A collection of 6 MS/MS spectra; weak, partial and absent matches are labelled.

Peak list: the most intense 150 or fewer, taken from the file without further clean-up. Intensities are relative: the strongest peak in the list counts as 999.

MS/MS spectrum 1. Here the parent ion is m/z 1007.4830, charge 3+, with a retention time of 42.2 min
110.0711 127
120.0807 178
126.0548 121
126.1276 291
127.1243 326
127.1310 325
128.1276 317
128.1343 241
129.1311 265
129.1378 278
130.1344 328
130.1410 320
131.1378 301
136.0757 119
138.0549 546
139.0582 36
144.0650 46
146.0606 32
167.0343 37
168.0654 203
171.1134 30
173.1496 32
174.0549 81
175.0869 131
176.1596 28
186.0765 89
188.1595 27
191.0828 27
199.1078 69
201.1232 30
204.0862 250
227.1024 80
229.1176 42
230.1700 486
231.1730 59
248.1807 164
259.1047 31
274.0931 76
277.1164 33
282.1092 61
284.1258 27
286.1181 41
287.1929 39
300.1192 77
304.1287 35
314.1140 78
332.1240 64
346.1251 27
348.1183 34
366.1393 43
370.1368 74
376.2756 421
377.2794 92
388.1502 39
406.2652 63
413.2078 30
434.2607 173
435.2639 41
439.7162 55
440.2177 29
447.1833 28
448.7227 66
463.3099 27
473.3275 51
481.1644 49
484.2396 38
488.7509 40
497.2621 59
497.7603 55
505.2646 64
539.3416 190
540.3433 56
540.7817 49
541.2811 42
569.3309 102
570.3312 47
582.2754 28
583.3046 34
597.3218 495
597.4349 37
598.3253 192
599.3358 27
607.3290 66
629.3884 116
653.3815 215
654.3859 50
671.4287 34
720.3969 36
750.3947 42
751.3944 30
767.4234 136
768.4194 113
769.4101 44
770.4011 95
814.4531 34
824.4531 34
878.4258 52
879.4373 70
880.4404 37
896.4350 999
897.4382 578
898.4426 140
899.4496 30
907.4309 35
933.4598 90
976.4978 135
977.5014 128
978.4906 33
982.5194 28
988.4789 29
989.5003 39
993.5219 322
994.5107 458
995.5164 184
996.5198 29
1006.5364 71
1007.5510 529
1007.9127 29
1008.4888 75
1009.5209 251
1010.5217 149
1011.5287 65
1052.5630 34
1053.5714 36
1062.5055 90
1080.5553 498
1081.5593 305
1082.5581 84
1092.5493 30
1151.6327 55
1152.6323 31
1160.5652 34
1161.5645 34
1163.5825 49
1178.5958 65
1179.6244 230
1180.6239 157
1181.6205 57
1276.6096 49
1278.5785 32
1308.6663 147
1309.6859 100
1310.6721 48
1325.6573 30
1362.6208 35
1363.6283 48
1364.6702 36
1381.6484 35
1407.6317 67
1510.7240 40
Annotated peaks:
  376.2756 y1
  539.3416 y2
  653.3815 y3
  767.4234 y4
  993.5219 y6
  497.2621 y6++
  1178.5958 y8
  1062.5055 y16++
  287.1929 b1
  434.2607 b2
  597.3218 b3
  896.4350 b6
  1009.5209 b7
  1510.7240 b11
  750.3947 y4-NH3
  879.4373 y5-NH3
  976.4978 y6-NH3
  488.7509 y6-NH3++
  1276.6096 y9-NH3
  1363.6283 y10-NH3
  878.4258 b6-H2O
  406.2652 a2
  569.3309 a3
  199.1078 int(PE-CO)
  201.1232 int(IS)
  227.1024 int(PE)
  229.1176 int(DI)
  282.1092 int(PSD-H2O)
  300.1192 int(PSD)
  120.0807 Imm-F
  136.0757 Imm-Y
  230.1700 intact tag
  126.1276 tag reporter
  127.1243 tag reporter
  127.1310 tag reporter
  128.1276 tag reporter
  128.1343 tag reporter
  129.1311 tag reporter
  129.1378 tag reporter
  130.1344 tag reporter
  130.1410 tag reporter
  131.1378 tag reporter
  231.1730 intact tag 13C
  377.2794 y1 13C
  435.2639 b2 13C
  497.7603 y6++ 13C
  540.3433 y2 13C
  570.3312 a3 13C
  598.3253 b3 13C
  654.3859 y3 13C
  751.3944 y4-NH3 13C
  880.4404 y5-NH3 13C
  897.4382 b6 13C
  898.4426 b6 13C2
  899.4496 b6 13C3
  977.5014 y6-NH3 13C
  1010.5217 b7 13C
  1011.5287 b7 13C2
Possible sequences:
1) (+229.16)-GFYPSDISVEWESN(+0.98)GQPENNYK(+229.16) via the M+1 peak (confidence 85%)

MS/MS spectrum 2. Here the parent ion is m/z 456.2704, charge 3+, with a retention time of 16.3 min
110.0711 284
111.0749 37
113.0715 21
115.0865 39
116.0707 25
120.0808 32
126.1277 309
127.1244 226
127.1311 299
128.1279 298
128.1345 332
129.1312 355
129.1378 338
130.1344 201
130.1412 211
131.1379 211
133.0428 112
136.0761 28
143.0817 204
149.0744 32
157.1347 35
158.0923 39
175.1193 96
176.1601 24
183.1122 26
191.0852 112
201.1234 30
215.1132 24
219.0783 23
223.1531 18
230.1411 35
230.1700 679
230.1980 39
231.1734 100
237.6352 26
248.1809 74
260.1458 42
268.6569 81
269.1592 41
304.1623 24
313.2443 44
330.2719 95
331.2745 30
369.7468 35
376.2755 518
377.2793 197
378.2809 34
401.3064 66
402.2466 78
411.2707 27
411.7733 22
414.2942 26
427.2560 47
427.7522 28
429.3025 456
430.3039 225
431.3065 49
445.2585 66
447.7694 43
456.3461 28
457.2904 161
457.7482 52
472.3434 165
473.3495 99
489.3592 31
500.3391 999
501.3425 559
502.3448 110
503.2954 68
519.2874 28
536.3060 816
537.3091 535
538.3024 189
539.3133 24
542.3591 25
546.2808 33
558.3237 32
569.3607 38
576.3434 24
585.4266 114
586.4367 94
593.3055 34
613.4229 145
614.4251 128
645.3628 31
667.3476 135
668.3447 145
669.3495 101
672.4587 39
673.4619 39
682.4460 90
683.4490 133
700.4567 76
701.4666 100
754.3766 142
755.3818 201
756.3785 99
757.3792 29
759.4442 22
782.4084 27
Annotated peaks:
  376.2755 y1
  536.3060 y2
  268.6569 y2++
  667.3476 y3
  754.3766 y4
  429.3025 b2
  500.3391 b3
  613.4229 b4
  700.4567 b5
  260.1458 y2-NH3++
  682.4460 b5-H2O
  330.2719 a1
  401.3064 a2
  472.3434 a3
  585.4266 a4
  672.4587 a5
  115.0865 int(AA-CO)
  143.0817 int(AA)
  183.1122 int(LS-H2O)
  191.0852 int(SM-CO)
  201.1234 int(LS)
  219.0783 int(SM)
  133.0428 Imm-C(cam)
  230.1700 intact tag
  126.1277 tag reporter
  127.1244 tag reporter
  127.1311 tag reporter
  128.1279 tag reporter
  128.1345 tag reporter
  129.1312 tag reporter
  129.1378 tag reporter
  130.1344 tag reporter
  130.1412 tag reporter
  131.1379 tag reporter
  231.1734 intact tag 13C
  269.1592 y2++ 13C
  331.2745 a1 13C
  377.2793 y1 13C
  378.2809 y1 13C2
  430.3039 b2 13C
  431.3065 b2 13C2
  473.3495 a3 13C
  501.3425 b3 13C
  502.3448 b3 13C2
  537.3091 y2 13C
Possible sequences:
1) K(+229.16)AALSMC(+57.02)K(+229.16) (confidence 90%)

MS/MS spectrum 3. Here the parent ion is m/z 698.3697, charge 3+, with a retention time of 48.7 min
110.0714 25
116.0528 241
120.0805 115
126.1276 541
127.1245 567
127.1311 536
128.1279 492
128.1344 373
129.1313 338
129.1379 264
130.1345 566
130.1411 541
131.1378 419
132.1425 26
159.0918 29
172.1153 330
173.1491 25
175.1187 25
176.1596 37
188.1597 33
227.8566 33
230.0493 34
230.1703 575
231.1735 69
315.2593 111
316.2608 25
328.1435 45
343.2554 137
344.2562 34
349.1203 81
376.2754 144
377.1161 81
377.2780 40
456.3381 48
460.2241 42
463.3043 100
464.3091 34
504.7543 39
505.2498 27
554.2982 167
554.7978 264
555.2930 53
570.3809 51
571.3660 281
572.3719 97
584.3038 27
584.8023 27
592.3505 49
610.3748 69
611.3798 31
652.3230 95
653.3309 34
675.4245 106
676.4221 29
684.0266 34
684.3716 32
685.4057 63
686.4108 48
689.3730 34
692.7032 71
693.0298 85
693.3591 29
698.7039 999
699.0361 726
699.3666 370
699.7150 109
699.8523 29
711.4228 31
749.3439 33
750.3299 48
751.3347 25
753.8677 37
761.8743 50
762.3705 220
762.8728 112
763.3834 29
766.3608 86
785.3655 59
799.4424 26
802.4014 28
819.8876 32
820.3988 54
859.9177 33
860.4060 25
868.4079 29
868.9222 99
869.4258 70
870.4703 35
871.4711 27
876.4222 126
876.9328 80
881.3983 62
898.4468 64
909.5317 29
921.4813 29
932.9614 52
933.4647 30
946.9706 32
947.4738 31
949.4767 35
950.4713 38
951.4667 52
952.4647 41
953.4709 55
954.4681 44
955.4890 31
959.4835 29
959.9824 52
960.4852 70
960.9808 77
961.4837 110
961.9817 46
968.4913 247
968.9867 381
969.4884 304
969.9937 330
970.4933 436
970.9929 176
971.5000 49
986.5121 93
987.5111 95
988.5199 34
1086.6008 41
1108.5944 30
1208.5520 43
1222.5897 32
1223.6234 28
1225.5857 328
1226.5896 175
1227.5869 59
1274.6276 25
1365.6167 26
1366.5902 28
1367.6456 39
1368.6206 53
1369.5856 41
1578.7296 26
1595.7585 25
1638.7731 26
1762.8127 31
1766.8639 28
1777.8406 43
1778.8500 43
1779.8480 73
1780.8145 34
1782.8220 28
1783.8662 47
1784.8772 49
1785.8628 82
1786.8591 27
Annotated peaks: nothing assigned
Possible sequences: no peptide assigned

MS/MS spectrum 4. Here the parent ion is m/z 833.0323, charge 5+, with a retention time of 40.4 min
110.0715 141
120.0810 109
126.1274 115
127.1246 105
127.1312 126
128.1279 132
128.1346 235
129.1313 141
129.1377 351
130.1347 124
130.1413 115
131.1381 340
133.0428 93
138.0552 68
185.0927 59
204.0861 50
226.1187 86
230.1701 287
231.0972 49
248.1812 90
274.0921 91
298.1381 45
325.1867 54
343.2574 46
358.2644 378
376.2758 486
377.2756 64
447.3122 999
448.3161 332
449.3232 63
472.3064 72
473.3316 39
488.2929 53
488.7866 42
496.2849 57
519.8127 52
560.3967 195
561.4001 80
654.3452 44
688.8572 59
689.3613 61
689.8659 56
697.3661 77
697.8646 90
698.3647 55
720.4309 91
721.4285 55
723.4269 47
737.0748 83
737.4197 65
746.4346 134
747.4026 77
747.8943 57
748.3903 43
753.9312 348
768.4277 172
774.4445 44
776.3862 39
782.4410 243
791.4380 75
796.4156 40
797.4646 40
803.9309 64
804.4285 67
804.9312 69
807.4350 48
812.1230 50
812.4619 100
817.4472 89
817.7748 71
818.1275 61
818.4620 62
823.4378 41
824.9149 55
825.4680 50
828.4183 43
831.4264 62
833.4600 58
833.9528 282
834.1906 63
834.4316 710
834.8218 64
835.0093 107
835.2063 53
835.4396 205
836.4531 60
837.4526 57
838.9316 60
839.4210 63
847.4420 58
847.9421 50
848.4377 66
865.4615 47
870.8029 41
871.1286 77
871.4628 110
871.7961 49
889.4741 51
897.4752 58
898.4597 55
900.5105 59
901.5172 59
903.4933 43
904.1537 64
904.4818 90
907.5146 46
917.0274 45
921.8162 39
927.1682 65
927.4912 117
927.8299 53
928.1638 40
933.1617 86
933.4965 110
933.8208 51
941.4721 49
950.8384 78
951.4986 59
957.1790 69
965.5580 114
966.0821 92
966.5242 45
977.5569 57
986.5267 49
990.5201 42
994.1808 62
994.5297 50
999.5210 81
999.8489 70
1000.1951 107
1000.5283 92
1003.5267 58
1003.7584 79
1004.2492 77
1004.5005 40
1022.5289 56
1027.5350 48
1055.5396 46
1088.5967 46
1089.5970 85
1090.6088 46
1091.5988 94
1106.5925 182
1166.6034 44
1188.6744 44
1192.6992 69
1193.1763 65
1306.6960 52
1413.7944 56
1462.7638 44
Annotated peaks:
  376.2758 y1
  447.3122 y2
  560.3967 y3
  720.4309 y4
  1166.6034 y8
  823.4378 y18+++
  343.2574 b1
  488.2929 b4++
  1306.6960 b6
  697.3661 b7++
  803.9309 b9++
  847.4420 b10++
  903.4933 b17+++
  817.4472 y5-H2O
  688.8572 b7-NH3++
  838.9316 b10-NH3++
  133.0428 Imm-C(cam)
  230.1701 intact tag
  126.1274 tag reporter
  127.1246 tag reporter
  127.1312 tag reporter
  128.1279 tag reporter
  128.1346 tag reporter
  129.1313 tag reporter
  129.1377 tag reporter
  130.1347 tag reporter
  130.1413 tag reporter
  131.1381 tag reporter
  377.2756 y1 13C
  448.3161 y2 13C
  449.3232 y2 13C2
  561.4001 y3 13C
  689.3613 b7-NH3++ 13C
  689.8659 b7-NH3++ 13C2
  697.8646 b7++ 13C
  698.3647 b7++ 13C2
  721.4285 y4 13C
  804.4285 b9++ 13C
  804.9312 b9++ 13C2
  847.9421 b10++ 13C
  848.4377 b10++ 13C2
Possible sequences:
1) (+229.16)-LK(+229.16)C(+57.02)DEW(+15.99)SVNSVGK(+229.16)IEC(+57.02)VSAETTEDC(+57.02)IAK(+229.16) (confidence 40%)

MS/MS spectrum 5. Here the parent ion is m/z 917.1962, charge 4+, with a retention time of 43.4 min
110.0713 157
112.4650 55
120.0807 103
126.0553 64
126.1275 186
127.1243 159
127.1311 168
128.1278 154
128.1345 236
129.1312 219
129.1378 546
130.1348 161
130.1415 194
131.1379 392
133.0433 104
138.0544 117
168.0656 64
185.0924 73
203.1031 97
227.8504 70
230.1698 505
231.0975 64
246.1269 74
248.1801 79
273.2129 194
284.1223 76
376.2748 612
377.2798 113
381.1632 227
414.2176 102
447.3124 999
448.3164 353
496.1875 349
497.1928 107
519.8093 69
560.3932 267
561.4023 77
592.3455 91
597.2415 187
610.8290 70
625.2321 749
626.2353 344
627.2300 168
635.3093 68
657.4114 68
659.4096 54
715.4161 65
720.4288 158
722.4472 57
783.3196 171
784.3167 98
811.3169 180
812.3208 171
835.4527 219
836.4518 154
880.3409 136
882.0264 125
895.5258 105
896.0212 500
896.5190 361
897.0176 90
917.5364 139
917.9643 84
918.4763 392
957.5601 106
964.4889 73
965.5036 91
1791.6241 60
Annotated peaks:
  376.2748 y1
  447.3124 y2
  560.3932 y3
  720.4288 y4
  835.4527 y5
  964.4889 y6
  381.1632 b1
  496.1875 b2
  625.2321 b3
  811.3169 b4
  880.3409 b5-H2O
  597.2415 a3
  783.3196 a4
  185.0924 int(TT-H2O)
  203.1031 int(TT)
  231.0975 int(ET)
  657.4114 int(GK(+229.16)IE)
  133.0433 Imm-C(cam)
  230.1698 intact tag
  126.1275 tag reporter
  127.1243 tag reporter
  127.1311 tag reporter
  128.1278 tag reporter
  128.1345 tag reporter
  129.1312 tag reporter
  129.1378 tag reporter
  130.1348 tag reporter
  130.1415 tag reporter
  131.1379 tag reporter
  377.2798 y1 13C
  448.3164 y2 13C
  497.1928 b2 13C
  626.2353 b3 13C
  784.3167 a4 13C
  812.3208 b4 13C
  836.4518 y5 13C
Possible sequences:
1) (+229.16)-C(+47.98)DEWSVNSVGK(+229.16)IEC(+57.02)VSAETTEDC(+57.02)IAK(+229.16) (confidence 40%)

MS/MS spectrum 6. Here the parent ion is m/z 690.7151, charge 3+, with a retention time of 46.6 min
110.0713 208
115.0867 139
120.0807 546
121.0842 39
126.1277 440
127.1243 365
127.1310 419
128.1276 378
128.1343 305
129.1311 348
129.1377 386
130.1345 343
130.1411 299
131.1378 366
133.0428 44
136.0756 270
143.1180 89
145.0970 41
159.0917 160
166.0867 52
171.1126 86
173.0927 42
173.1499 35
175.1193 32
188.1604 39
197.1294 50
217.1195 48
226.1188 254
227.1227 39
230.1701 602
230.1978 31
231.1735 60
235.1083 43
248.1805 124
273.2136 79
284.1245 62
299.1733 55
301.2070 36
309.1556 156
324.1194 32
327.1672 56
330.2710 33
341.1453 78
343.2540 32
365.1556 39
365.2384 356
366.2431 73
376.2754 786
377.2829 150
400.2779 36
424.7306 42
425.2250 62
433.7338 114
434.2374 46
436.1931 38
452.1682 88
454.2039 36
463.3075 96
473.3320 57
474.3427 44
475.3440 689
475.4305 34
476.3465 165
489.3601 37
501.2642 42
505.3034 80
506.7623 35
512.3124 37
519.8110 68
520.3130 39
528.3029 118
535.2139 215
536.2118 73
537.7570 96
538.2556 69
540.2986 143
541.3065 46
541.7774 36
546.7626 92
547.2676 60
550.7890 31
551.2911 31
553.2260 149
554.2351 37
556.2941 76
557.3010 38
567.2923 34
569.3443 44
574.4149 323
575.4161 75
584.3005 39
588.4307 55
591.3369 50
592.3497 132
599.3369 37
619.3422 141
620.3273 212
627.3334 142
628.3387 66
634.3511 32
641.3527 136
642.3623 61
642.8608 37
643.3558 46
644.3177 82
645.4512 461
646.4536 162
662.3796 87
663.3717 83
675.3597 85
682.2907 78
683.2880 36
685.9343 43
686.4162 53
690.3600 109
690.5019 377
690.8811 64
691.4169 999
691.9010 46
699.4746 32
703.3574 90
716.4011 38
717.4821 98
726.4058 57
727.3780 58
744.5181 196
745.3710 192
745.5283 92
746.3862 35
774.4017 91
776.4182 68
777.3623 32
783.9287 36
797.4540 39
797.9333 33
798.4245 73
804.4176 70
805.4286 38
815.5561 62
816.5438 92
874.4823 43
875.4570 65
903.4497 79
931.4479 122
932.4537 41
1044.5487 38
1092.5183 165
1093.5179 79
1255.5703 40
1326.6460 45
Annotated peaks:
  376.2754 y1
  475.3440 y2
  574.4149 y3
  645.4512 y4
  744.5181 y5
  815.5561 y6
  1092.5183 b7
  309.1556 int(PQT(-18.01))
  341.1453 int(DPQ)
  120.0807 Imm-F
  136.0756 Imm-Y
  230.1701 intact tag
  126.1277 tag reporter
  127.1243 tag reporter
  127.1310 tag reporter
  128.1276 tag reporter
  128.1343 tag reporter
  129.1311 tag reporter
  129.1377 tag reporter
  130.1345 tag reporter
  130.1411 tag reporter
  131.1378 tag reporter
  121.0842 Imm-F 13C
  231.1735 intact tag 13C
  476.3465 y2 13C
  575.4161 y3 13C
  646.4536 y4 13C
  745.5283 y5 13C
  1093.5179 b7 13C
Possible sequences:
1) (+229.16)-EDPQT(-18.01)FYYAVAVVK(+229.16) (confidence 35%)
2) (+229.16)-E(-18.01)DPQTFYYAVAVVK(+229.16) (confidence 25%)
3) (+229.16)-ED(-18.01)PQTFYYAVAVVK(+229.16) (confidence 25%)

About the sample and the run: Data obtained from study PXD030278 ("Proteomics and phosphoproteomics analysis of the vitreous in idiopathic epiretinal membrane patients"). The sample was prepared from Homo sapiens. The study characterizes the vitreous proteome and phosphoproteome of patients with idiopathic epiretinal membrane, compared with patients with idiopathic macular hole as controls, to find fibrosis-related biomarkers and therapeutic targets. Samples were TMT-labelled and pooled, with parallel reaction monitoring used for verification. Sample details: material: vitreous humor. The peptides come from proteins digested with trypsin. Acquisition details: instrument Orbitrap Exploris 480, fragmentation HCD.